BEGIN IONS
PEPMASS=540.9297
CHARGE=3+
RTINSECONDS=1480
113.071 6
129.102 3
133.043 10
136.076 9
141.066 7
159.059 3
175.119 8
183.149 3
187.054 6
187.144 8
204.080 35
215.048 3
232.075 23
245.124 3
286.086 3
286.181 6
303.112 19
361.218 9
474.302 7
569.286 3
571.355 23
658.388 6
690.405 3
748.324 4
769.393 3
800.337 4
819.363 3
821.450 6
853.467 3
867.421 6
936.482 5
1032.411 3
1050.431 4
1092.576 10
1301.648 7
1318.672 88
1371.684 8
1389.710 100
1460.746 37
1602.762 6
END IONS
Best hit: C[Carbamidomethyl]AAPERDYSPIVSR (prob. 0.99)
Formula: C68H109N21O23S | Calculated mass: 1619.7726 Da | Precursor error: -3.3 ppm | Matched intensity: 85% | Bond coverage: 11 of 13 | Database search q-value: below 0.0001 | Organism: Sordaria macrospora | Observed mass: 1619.767 Da | Residues whose order the peaks leave open: P4-E5, V12-S13
Matched peaks: y1 +R 175.12, y3 +VS 361.22, y4 +I 474.30, y5 +P 571.36, y5++ 286.18, y6 +S 658.39, y7 +Y 821.45, y8 +D 936.48, y9 +R 1092.58, y11 +PE 1318.67, y12 +A 1389.71, y13 +A 1460.75, b2 +C[Carbamidomethyl]A 232.08, b3 +A 303.11, b7 800.34, b9 +YS 1050.43, y2-NH3 245.12, y11-NH3 1301.65, b9-H2O 1032.41, a1 133.04, a2 204.08, internal-PERDYS 748.32, Imm-Y 136.08

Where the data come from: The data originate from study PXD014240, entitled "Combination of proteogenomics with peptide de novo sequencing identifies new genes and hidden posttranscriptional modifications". This sample is of Sordaria macrospora origin. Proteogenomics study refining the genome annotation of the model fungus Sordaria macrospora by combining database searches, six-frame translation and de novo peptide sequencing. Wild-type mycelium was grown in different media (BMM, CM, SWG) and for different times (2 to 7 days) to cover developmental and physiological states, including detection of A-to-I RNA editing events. Conditions of this sample: strain: R19027 (wild type); genotype: wild type; genome: PRJNA391581; material: mycelium; time: 7 days; medium: BMM liquid medium; method: trypsin digestion, pH 8. enzyme=trypsin.